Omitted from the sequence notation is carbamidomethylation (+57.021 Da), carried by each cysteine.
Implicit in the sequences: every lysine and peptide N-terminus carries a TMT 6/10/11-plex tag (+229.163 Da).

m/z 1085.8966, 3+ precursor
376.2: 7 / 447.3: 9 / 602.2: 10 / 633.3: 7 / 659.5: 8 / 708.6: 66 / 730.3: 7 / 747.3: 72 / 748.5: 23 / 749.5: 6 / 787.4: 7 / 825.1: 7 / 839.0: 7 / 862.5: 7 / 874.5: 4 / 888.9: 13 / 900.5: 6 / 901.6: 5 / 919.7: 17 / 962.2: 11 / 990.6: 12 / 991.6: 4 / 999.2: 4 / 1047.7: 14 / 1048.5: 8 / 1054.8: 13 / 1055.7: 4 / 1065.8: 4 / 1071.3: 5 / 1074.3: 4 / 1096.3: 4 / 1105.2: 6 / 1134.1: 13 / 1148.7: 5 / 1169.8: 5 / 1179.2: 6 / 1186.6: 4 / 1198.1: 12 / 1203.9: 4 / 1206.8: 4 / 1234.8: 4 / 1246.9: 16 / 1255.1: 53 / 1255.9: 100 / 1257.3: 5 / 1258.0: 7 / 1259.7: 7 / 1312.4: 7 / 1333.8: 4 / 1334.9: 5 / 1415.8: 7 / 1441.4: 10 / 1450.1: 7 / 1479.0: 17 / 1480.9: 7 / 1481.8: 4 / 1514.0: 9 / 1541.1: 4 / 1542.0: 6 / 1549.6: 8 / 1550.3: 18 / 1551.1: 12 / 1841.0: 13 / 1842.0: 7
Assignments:
- y1, 376.2
- y2, 447.3
- y4, 747.3
- y5, 862.5
- y6, 919.7
- y7, 990.6
- y9, 1148.7
- y11, 1333.8
- y12, 1480.9
- y15, 1841.0
- b5, 659.5
- b6, 787.4
- b7, 900.5
- b9, 1203.9
- b11, 1415.8
- b11(2+), 708.6
- b13(2+), 839.0
- b14(2+), 888.9
- b15(2+), 962.2
- b17(2+), 1054.8
- b22(2+), 1255.1
- b23(2+), 1312.4
- y10-NH3, 1259.7
- b9-NH3, 1186.6
- y8 or b8, 1047.7
- y4+i, 748.5
- y7+i, 991.6
- y12+i, 1481.8
- y15+i, 1842.0
Possible identities:
1. AGPFGQIFRPDNFVFGQTGAGN[+0.9840]NWAK: very likely
Molecular formula: C145[13C]8H221N37[15N]2O40
Matched intensity: 54%
Bond coverage: 16 of 25
Observed mass: 3254.668 Da

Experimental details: The sample under study is from Paratrimastix pyriformis. Experimental condition: material: cells; tmt channels: differential centrifugation subcellular fractions (LOPIT). Proteins were proteolysed with trypsin. These are CID spectra acquired on Orbitrap Fusion. The fragment scans are low resolution (about ±0.5 m/z).